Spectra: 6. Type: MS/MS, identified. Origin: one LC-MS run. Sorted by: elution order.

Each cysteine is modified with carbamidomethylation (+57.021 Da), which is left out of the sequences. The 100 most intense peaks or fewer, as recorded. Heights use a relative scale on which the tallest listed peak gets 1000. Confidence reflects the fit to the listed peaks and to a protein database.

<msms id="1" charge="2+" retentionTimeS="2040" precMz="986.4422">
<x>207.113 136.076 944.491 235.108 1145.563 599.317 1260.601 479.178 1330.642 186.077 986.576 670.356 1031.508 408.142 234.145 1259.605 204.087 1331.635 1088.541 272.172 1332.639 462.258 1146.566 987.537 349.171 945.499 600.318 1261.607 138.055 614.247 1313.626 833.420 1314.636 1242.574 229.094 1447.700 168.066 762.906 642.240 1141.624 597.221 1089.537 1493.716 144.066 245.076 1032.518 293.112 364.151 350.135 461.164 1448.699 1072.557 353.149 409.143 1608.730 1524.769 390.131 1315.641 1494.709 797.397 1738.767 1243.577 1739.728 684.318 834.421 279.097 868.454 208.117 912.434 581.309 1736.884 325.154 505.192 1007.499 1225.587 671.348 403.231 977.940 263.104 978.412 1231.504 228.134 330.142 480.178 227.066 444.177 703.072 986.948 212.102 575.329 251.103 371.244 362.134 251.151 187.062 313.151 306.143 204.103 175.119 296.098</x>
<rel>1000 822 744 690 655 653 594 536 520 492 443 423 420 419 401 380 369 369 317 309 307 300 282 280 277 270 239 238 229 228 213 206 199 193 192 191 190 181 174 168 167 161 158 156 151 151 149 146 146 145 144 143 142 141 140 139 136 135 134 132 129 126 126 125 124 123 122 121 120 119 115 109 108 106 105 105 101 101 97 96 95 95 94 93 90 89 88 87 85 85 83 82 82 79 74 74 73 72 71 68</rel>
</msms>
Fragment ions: y2 = 234.145, y3 = 349.171, y4 = 462.258, y5 = 599.317, y6 = 670.356, y7 = 833.420, y10 = 1088.541, y11 = 1145.563, y12 = 1259.605, y13 = 1330.642, y14 = 1493.716, y15 = 1608.730, b2 = 235.108, b3 = 364.151, b4 = 479.178, b5 = 642.240, y5-H2O = 581.309, y12-NH3 = 1242.574, y13-NH3 = 1313.626, b4-H2O = 461.164, a2 = 207.113, a5 = 614.247, internal GGP = 212.102, internal ED-H2O = 227.066, internal NGG = 229.094, internal ED = 245.076, internal DY-CO = 251.103, internal HL = 251.151, internal DY = 279.097, internal YE = 293.112, internal GGPT = 313.151, internal DYA = 350.135, internal YED-H2O = 390.131, internal YED = 408.142, imm(Y) = 136.076, a2 M+1 = 208.117, internal YED M+1 = 409.143, b4 M+1 = 480.178, y5 M+1 = 600.318, y7 M+1 = 834.421, y10 M+1 = 1089.537, y11 M+1 = 1146.566, y12-NH3 M+1 = 1243.577, y13-NH3 M+1 = 1314.636, y13-NH3 M+2 = 1315.641, y13 M+1 = 1331.635, y13 M+2 = 1332.639, y14 M+1 = 1494.709
Sequences that fit:
1. AYEDYANGGPTYAHLDSK (prob. 99%)
Elemental formula: C87H122N22O31
Measured neutral mass: 1970.870 Da

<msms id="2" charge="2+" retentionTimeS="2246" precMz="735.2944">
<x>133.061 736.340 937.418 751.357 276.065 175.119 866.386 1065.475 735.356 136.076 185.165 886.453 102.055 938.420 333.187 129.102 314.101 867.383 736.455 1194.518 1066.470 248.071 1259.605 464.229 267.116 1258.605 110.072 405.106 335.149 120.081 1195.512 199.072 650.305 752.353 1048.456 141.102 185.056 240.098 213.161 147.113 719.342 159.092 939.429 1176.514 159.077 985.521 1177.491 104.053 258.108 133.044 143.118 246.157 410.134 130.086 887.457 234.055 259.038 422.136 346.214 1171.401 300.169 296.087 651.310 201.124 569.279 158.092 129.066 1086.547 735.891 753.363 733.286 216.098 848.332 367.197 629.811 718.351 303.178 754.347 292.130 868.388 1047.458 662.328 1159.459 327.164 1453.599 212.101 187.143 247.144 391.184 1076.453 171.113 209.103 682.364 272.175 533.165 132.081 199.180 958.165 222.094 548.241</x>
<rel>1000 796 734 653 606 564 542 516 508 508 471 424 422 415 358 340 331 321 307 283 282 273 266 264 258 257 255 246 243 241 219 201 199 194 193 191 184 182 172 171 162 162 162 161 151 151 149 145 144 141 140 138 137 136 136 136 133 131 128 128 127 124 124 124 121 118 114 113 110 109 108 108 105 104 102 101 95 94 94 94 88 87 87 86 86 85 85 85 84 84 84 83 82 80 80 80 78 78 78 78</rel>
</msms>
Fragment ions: y1 = 175.119, y2 = 246.157, y3 = 333.187, y4 = 464.229, y5 = 650.305, y6 = 751.357, y7 = 866.386, y8 = 937.418, y9 = 1065.475, y10 = 1194.518, b2 = 276.065, b3 = 405.106, b4 = 533.165, y1-NH3 = 158.092, y9-H2O = 1047.458, y9-NH3 = 1048.456, y10-H2O = 1176.514, y10-NH3 = 1177.491, a2 = 248.071, imm(E) = 102.055, imm(M) = 104.053, imm(C(cam)) = 133.044, imm(W) = 159.092, y5 M+1 = 651.310, y7 M+1 = 867.383, y7 M+2 = 868.388, y8 M+1 = 938.420, y8 M+2 = 939.429, y9 M+1 = 1066.470, y10 M+1 = 1195.512
Sequences that fit:
1. DCEQADTWMSAR (prob. 99%)
Elemental formula: C58H88N18O23S2
Measured neutral mass: 1468.574 Da
Probable co-eluting peptide: LVGDTVGFIHEQR, 2+, precursor 735.89. Ions: b2 = 213.161, y2 = 303.178, y4 = 569.279, y5 = 682.364, y7 = 886.453, y8 = 985.521

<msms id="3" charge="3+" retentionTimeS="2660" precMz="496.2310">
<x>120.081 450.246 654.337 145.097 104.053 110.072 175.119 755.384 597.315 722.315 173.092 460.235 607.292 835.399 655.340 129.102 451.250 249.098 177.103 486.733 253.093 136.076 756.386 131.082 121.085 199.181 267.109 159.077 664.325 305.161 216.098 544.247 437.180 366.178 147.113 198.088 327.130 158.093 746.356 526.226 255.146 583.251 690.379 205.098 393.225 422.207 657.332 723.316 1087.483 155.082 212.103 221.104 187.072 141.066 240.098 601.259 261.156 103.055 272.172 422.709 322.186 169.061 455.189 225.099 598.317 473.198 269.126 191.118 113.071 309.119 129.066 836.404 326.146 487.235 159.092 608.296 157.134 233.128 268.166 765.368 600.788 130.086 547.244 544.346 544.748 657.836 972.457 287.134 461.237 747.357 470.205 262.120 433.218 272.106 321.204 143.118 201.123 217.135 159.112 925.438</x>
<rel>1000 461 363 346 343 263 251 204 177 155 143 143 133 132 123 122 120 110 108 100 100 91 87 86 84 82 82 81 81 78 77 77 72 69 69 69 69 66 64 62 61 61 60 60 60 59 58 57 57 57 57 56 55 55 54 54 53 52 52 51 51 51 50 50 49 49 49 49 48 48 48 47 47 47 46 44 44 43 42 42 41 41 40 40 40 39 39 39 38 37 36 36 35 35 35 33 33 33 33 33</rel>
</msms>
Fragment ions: y1 = 175.119, y2 = 322.186, y3 = 393.225, y4 = 450.246, y5 = 597.315, y6 = 654.337, y7 = 755.384, b2 = 187.072, b5 = 473.198, b7 = 601.259, y1-NH3 = 158.093, y2-NH3 = 305.161, y4-NH3 = 433.218, y9-H2O = 925.438, b2-H2O = 169.061, b3-H2O = 240.098, b4-H2O = 327.130, b5-H2O = 455.189, b6-H2O = 526.226, b7-H2O = 583.251, a2 = 159.077, internal GA = 129.066, internal GF-CO = 177.103, internal SQ-H2O = 198.088, internal GF = 205.098, internal SQ = 216.098, internal GFG = 262.120, internal ASQ-H2O = 269.126, internal ASQ = 287.134, imm(M) = 104.053, imm(F) = 120.081, imm(F) M+1 = 121.085, y4 M+1 = 451.250, y5 M+1 = 598.317, y6 M+1 = 655.340, y7 M+1 = 756.386
Sequences that fit:
1. EGASQAGMTGFGAFR (prob. 99%)
Elemental formula: C63H95N19O21S
Measured neutral mass: 1485.671 Da

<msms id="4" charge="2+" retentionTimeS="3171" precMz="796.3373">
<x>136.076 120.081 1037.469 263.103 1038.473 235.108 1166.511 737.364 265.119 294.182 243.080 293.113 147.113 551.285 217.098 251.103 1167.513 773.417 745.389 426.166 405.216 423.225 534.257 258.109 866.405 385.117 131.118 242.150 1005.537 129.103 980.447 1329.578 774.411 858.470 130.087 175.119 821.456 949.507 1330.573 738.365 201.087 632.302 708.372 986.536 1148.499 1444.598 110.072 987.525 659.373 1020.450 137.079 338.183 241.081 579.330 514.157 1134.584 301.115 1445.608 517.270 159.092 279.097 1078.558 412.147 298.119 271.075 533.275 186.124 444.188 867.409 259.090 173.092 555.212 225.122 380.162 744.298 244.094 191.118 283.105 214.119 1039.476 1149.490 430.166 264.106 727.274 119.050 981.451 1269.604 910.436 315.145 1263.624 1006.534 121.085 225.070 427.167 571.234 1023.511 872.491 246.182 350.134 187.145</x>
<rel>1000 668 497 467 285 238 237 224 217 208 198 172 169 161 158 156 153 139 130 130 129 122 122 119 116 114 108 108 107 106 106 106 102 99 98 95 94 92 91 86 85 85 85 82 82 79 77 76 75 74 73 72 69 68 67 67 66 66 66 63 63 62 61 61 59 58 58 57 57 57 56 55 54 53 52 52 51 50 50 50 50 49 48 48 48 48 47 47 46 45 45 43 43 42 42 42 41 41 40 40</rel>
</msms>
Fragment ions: y1 = 147.113, y2 = 294.182, y3 = 423.225, y4 = 551.285, y5 = 737.364, y6 = 866.405, y7 = 980.447, y8 = 1037.469, y9 = 1166.511, y10 = 1329.578, y11 = 1444.598, b2 = 263.103, b3 = 426.166, b4 = 555.212, y1-H2O = 129.103, y1-NH3 = 130.087, y3-H2O = 405.216, y4-H2O = 533.275, y4-NH3 = 534.257, y8-NH3 = 1020.450, y9-H2O = 1148.499, a2 = 235.108, internal NE = 244.094, internal DY-CO = 251.103, internal QE = 258.109, internal YE-CO = 265.119, internal DY = 279.097, internal EGN-H2O = 283.105, internal YE = 293.113, internal EGN = 301.115, internal WQ = 315.145, internal YEG = 350.134, internal EWQ = 444.188, imm(F) = 120.081, imm(Y) = 136.076, imm(W) = 159.092, imm(F) M+1 = 121.085, imm(Y) M+1 = 137.079, b2 M+1 = 264.106, b3 M+1 = 427.167, y5 M+1 = 738.365, y6 M+1 = 867.409, y7 M+1 = 981.451, y8 M+1 = 1038.473, y8 M+2 = 1039.476, y9 M+1 = 1167.513, y10 M+1 = 1330.573, y11 M+1 = 1445.608
Sequences that fit:
1. FDYEGNEWQEFK (prob. 99%)
Elemental formula: C74H94N16O24
Measured neutral mass: 1590.660 Da
Probable co-eluting peptide: AEEEEFLLDNVER, 2+, precursor 796.88. Ions: y1 = 175.119, b2 = 201.087, y4 = 517.270, y5 = 632.302, y6 = 745.389, y7 = 858.470, y8 = 1005.537, y9 = 1134.584, y10 = 1263.624

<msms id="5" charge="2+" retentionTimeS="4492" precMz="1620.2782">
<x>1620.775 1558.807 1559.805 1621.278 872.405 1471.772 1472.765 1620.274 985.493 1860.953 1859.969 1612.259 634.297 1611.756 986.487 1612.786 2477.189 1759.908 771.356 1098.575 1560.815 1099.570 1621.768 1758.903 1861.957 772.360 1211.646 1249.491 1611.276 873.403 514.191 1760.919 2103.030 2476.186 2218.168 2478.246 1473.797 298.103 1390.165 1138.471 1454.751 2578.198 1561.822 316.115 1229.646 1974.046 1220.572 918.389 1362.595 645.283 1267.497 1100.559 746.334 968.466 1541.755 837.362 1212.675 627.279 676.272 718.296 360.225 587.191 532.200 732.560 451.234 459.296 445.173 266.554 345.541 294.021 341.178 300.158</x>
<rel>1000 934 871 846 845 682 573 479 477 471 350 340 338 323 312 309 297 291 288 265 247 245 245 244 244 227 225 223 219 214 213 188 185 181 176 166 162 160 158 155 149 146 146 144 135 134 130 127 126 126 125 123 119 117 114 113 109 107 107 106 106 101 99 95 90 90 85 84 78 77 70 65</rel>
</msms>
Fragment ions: y3 = 360.225, y5 = 634.297, y6 = 771.356, y7 = 872.405, y8 = 985.493, y9 = 1098.575, y10 = 1211.646, y12 = 1471.772, y13 = 1558.807, y15 = 1758.903, y16 = 1859.969, y22 = 2476.186, b3 = 316.115, b12 = 1267.497, y8-NH3 = 968.466, y12-NH3 = 1454.751, y19-NH3^2+ = 1100.559, b3-H2O = 298.103, b4-H2O = 445.173, b5-H2O = 532.200, b6-H2O = 645.283, b7-H2O = 746.334, b12-H2O = 1249.491, parent-H2O^2+ = 1611.276, parent-NH3^2+ = 1611.756, parent^2+ = 1620.274, y6 M+1 = 772.360, y7 M+1 = 873.403, y9 M+1 = 1099.570, y12 M+1 = 1472.765, y13 M+1 = 1559.805, y13 M+2 = 1560.815, y13 M+3 = 1561.822, parent-NH3^2+ M+1 = 1612.259, parent^2+ M+1 = 1620.775, parent^2+ M+2 = 1621.278, parent^2+ M+3 = 1621.768, y15 M+1 = 1759.908, y15 M+2 = 1760.919, y22 M+1 = 2477.189
Sequences that fit:
1. EGEFSLTGSDDEITSISPYLIITHNCNVK (prob. 99%)
Elemental formula: C140H219N35O51S
Measured neutral mass: 3238.542 Da

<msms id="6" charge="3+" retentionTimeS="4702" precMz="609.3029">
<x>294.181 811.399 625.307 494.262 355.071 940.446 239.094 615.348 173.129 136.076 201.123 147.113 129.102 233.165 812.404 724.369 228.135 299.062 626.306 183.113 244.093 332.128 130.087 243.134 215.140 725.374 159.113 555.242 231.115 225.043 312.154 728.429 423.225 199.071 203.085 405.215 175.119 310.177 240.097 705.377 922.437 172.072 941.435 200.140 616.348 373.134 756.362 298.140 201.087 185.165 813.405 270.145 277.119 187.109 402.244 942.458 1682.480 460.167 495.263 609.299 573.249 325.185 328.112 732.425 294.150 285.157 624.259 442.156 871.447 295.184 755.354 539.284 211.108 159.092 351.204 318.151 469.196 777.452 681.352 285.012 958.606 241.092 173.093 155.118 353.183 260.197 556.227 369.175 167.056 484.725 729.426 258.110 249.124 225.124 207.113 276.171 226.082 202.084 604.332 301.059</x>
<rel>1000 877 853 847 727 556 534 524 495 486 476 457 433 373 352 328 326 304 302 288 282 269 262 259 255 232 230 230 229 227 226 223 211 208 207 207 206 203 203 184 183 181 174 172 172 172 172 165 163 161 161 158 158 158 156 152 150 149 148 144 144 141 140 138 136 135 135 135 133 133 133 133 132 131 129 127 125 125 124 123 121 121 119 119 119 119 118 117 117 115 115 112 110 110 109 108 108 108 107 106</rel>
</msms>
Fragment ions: y1 = 147.113, y2 = 294.181, y3 = 423.225, y4 = 494.262, y5 = 625.307, y6 = 724.369, y7 = 811.399, y8 = 940.446, b2 = 228.135, b5 = 573.249, y1-H2O = 129.102, y1-NH3 = 130.087, y2-H2O = 276.171, y3-H2O = 405.215, y8-H2O = 922.437, b2-NH3 = 211.108, b4-NH3 = 469.196, b5-H2O = 555.242, b5-NH3 = 556.227, b7-H2O = 755.354, a2 = 200.140, parent^3+ = 609.299, internal SVM = 318.151, internal MAE = 332.128, internal NEE = 373.134, internal NEES = 460.167, y2 M+1 = 295.184, y4 M+1 = 495.263, y5 M+1 = 626.306, y6 M+1 = 725.374, y7 M+1 = 812.404, y7 M+2 = 813.405
Sequences that fit:
1. LNEESISLESVMAEFK (prob. 99%)
Elemental formula: C79H128N18O29S
Measured neutral mass: 1824.887 Da

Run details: Apparently 1 µg total protein injected on a Q Exactive with a 12 cm column at room temperature; acetic acid may have been used in extraction. The proteins had been digested by trypsin. Fragmented by HCD.